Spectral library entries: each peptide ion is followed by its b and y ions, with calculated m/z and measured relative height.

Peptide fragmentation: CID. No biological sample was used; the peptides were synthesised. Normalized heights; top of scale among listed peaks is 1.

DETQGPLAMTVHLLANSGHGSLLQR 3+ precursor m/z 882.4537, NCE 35
[265.176,0.003] [y4 2+] [303.178,0.006] [y2] [337.203,0.004] [y6 2+] [346.124,0.028] [b3] [416.262,0.005] [y3] [434.243,0.012] [y8 2+]
[474.183,0.018] [b4] [529.346,0.013] [y4] [531.205,0.048] [b5] [534.781,0.027] [y10 2+] [570.299,0.016] [y11 2+] [616.378,0.028] [y5]
[628.257,0.009] [b6] [640.801,0.005] [b12 2+] [673.399,0.032] [y6] [683.383,0.013] [y13 2+] [697.343,0.017] [b13 2+] [741.341,0.019] [b7]
[789.403,0.058] [b15 2+] [801.447,0.420] [y15 2+] [810.458,0.020] [y7] [812.378,0.049] [b8] [846.425,0.034] [b16 2+] [851.971,0.075] [y16 2+]
[867.480,0.030] [y8] [917.491,0.292] [y17 2+] [943.419,0.042] [b9] [953.010,0.206] [y18 2+] [986.981,0.031] [b19 2+] [1009.552,0.015] [y19 2+]
[1015.492,0.050] [b20 2+] [1044.467,0.007] [b10] [1058.078,0.674] [y20 2+] [1059.008,0.152] [b21 2+] [1068.554,0.035] [y10] [1086.589,1.000] [y21 2+]
[1115.550,0.041] [b22 2+] [1139.592,0.033] [y11] [1143.535,0.018] [b11] [1150.618,0.154] [y22 2+] [1201.142,0.072] [y23 2+] [1236.121,0.027] [b24 2+]
[1252.676,0.020] [y12] [1265.663,0.007] [y24 2+] [1280.594,0.014] [b12] [1365.760,0.007] [y13] [1393.678,0.003] [b13] [1502.819,0.007] [y14]
[1577.799,0.005] [b15] [1778.874,0.001] [b17]

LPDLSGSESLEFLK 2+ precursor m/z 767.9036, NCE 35
[260.197,0.032] [y2] [326.171,0.236] [b3] [407.265,0.106] [y3] [433.237,0.001] [y7 2+] [439.255,0.090] [b4] [476.753,0.001] [y8 2+]
[505.264,0.001] [y9 2+] [526.287,0.075] [b5] [536.308,0.075] [y4] [548.780,0.003] [y10 2+] [583.309,0.023] [b6] [605.322,0.010] [y11 2+]
[649.392,0.042] [y5] [662.835,0.004] [y12 2+] [670.341,0.014] [b7] [711.362,1.000] [y13 2+] [736.424,0.144] [y6] [799.383,0.033] [b8]
[865.467,0.107] [y7] [886.415,0.025] [b9] [952.499,0.145] [y8] [999.499,0.035] [b10] [1009.520,0.611] [y9] [1096.552,0.785] [y10]
[1128.542,0.108] [b11] [1209.636,0.179] [y11] [1275.610,0.075] [b12] [1324.663,0.211] [y12] [1388.694,0.050] [b13] [1421.716,0.027] [y13]

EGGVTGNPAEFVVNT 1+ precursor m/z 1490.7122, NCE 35
[432.245,0.001] [y4] [444.209,0.005] [b5] [501.230,0.004] [b6] [579.314,0.032] [y5] [615.273,0.049] [b7] [708.356,0.020] [y6]
[712.326,0.028] [b8] [779.393,0.007] [y7] [783.363,0.097] [b9] [876.446,0.499] [y8] [912.406,0.287] [b10] [990.489,0.036] [y9]
[1047.510,0.038] [y10] [1059.474,0.384] [b11] [1148.558,0.076] [y11] [1158.543,0.984] [b12] [1247.627,0.016] [y12] [1257.611,1.000] [b13]
[1304.648,0.074] [y13] [1361.670,0.009] [y14] [1371.654,0.566] [b14]

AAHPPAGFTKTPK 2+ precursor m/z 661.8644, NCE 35
[244.166,0.054] [y2] [273.145,0.001] [b6 2+] [280.140,0.257] [b3] [345.213,0.024] [y3] [361.216,0.004] [y6 2+] [375.190,0.009] [b8 2+]
[377.193,0.025] [b4] [425.714,0.006] [b9 2+] [473.308,0.010] [y4] [473.771,0.010] [y9 2+] [474.246,0.006] [b5] [489.761,0.004] [b10 2+]
[522.298,0.336] [y10 2+] [540.285,0.020] [b11 2+] [545.283,0.019] [b6] [574.356,0.016] [y5] [588.812,0.036] [b12 2+] [590.827,0.393] [y11 2+]
[602.305,0.013] [b7] [626.346,0.034] [y12 2+] [721.424,0.005] [y6] [749.373,0.012] [b8] [778.446,0.015] [y7] [849.483,0.013] [y8]
[850.421,0.013] [b9] [946.536,0.188] [y9] [978.516,0.073] [b10] [1043.588,1.000] [y10] [1079.563,0.040] [b11] [1176.616,0.006] [b12]
[1180.647,0.002] [y11]

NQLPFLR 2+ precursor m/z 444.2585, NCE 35
[175.119,0.024] [y1] [243.109,0.551] [b2] [266.666,0.009] [y4 2+] [288.203,0.008] [y2] [323.208,0.005] [y5 2+] [356.193,0.488] [b3]
[387.237,0.026] [y6 2+] [435.271,0.067] [y3] [453.246,0.002] [b4] [532.324,1.000] [y4] [600.314,0.003] [b5] [645.408,0.859] [y5]
[713.398,0.024] [b6] [773.467,0.001] [y6]

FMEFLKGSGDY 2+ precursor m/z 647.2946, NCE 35
[182.081,0.013] [y1] [279.116,0.306] [b2] [297.108,0.064] [y2] [354.130,0.058] [y3] [370.185,0.004] [y7 2+] [408.159,0.251] [b3]
[427.217,0.006] [b7 2+] [441.162,0.018] [y4] [470.733,0.007] [b8 2+] [498.183,0.207] [y5] [499.244,0.047] [b9 2+] [555.227,0.148] [b4]
[556.758,0.395] [b10 2+] [573.760,0.046] [y10 2+] [626.278,0.438] [y6] [668.311,0.238] [b5] [739.362,0.376] [y7] [796.406,0.111] [b6]
[853.428,0.029] [b7] [886.430,0.539] [y8] [940.460,0.213] [b8] [997.481,0.171] [b9] [1015.473,1.000] [y9] [1112.508,0.217] [b10]
[1146.514,0.034] [y10]

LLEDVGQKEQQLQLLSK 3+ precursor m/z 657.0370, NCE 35
[227.175,0.116] [b2] [234.145,0.045] [y2] [294.689,0.002] [y5 2+] [347.229,0.027] [y3] [351.231,0.007] [y6 2+] [356.218,0.036] [b3]
[415.261,0.009] [y7 2+] [442.248,0.007] [b8 2+] [460.313,0.048] [y4] [471.245,0.074] [b4] [479.290,0.015] [y8 2+] [506.769,0.031] [b9 2+]
[543.811,0.021] [y9 2+] [570.313,0.242] [b5] [570.798,0.242] [b10 2+] [588.372,0.092] [y5] [607.859,0.109] [y10 2+] [627.335,0.038] [b6]
[634.828,0.072] [b11 2+] [671.888,0.059] [y11 2+] [691.370,0.112] [b12 2+] [700.399,0.625] [y12 2+] [701.456,0.584] [y6] [749.933,0.164] [y13 2+]
[755.393,0.096] [b7] [755.399,0.096] [b13 2+] [807.446,0.291] [y14 2+] [811.941,0.041] [b14 2+] [829.514,0.091] [y7] [871.968,1.000] [y15 2+]
[883.488,0.015] [b8] [911.999,0.061] [b16 2+] [928.510,0.143] [y16 2+] [957.573,0.031] [y8] [1012.531,0.021] [b9] [1086.615,0.016] [y9]
[1140.589,0.012] [b10] [1214.710,0.003] [y10] [1268.648,0.004] [b11] [1381.732,0.003] [b12] [1399.790,0.001] [y12] [1509.791,0.001] [b13]

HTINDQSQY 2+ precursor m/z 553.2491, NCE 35
[182.081,0.290] [y1] [233.624,0.005] [b4 2+] [239.114,0.020] [b2] [291.138,0.018] [b5 2+] [310.140,0.157] [y2] [352.198,0.048] [b3]
[355.167,0.187] [b6 2+] [397.172,0.277] [y3] [398.683,0.341] [b7 2+] [462.712,0.530] [b8 2+] [466.241,0.144] [b4] [525.230,0.095] [y4]
[581.268,0.089] [b5] [640.257,0.096] [y5] [709.326,0.645] [b6] [754.300,0.047] [y6] [796.358,0.327] [b7] [867.384,0.010] [y7]
[924.417,1.000] [b8]

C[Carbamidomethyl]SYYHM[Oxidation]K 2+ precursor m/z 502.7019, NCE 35
[147.113,0.050] [y1] [248.070,0.478] [b2] [294.148,0.702] [y2] [297.639,0.040] [y4 2+] [356.131,0.120] [b5 2+] [379.171,0.300] [y5 2+]
[411.133,0.466] [b3] [422.687,0.110] [y6 2+] [429.649,0.355] [b6 2+] [431.207,0.840] [y3] [574.197,0.170] [b4] [594.270,0.849] [y4]
[711.255,0.659] [b5] [757.334,1.000] [y5] [844.366,0.162] [y6] [858.291,0.296] [b6]

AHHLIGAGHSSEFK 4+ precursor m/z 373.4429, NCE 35
[147.113,0.027] [y1] [153.754,0.003] [b4 3+] [173.585,0.009] [b3 2+] [191.448,0.005] [b5 3+] [209.103,0.036] [b2] [210.455,0.001] [b6 3+]
[212.116,0.004] [y3 2+] [230.127,0.036] [b4 2+] [245.454,0.009] [y6 3+] [253.142,0.005] [b8 3+] [264.461,0.014] [y7 3+] [286.669,0.439] [b5 2+]
[288.140,0.029] [y8 3+] [294.181,0.337] [y2] [298.828,0.218] [b9 3+] [299.148,0.218] [y5 2+] [307.147,0.014] [y9 3+] [315.180,0.026] [b6 2+]
[327.839,0.142] [b10 3+] [344.842,0.118] [y10 3+] [346.162,0.181] [b3] [350.698,0.080] [b7 2+] [356.849,0.041] [b11 3+] [367.677,0.172] [y6 2+]
[379.209,0.032] [b8 2+] [382.536,0.005] [y11 3+] [396.188,0.052] [y7 2+] [399.863,0.292] [b12 3+] [423.224,0.037] [y3] [428.223,0.072] [y12 3+]
[431.706,0.061] [y8 2+] [447.738,0.036] [b9 2+] [448.886,0.041] [b13 3+] [459.246,0.281] [b4] [460.217,1.000] [y9 2+] [473.909,0.161] [y13 3+]
[491.254,0.020] [b10 2+] [510.256,0.050] [y4] [516.759,0.143] [y10 2+] [534.770,0.012] [b11 2+] [572.330,0.016] [b5] [573.301,0.018] [y11 2+]
[597.288,0.107] [y5] [599.292,0.119] [b12 2+] [629.352,0.007] [b6] [672.826,0.002] [b13 2+] [734.347,0.004] [y6] [757.410,0.003] [b8]
[791.368,0.015] [y7] [862.405,0.002] [y8]

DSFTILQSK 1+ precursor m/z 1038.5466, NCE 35
[350.135,0.017] [b3] [362.203,0.163] [y3] [451.182,0.142] [b4] [475.287,0.682] [y4] [564.266,0.213] [b5] [588.372,0.217] [y5]
[677.350,0.297] [b6] [689.419,0.240] [y6] [805.409,0.093] [b7] [836.488,0.190] [y7] [892.441,0.206] [b8] [923.520,1.000] [y8]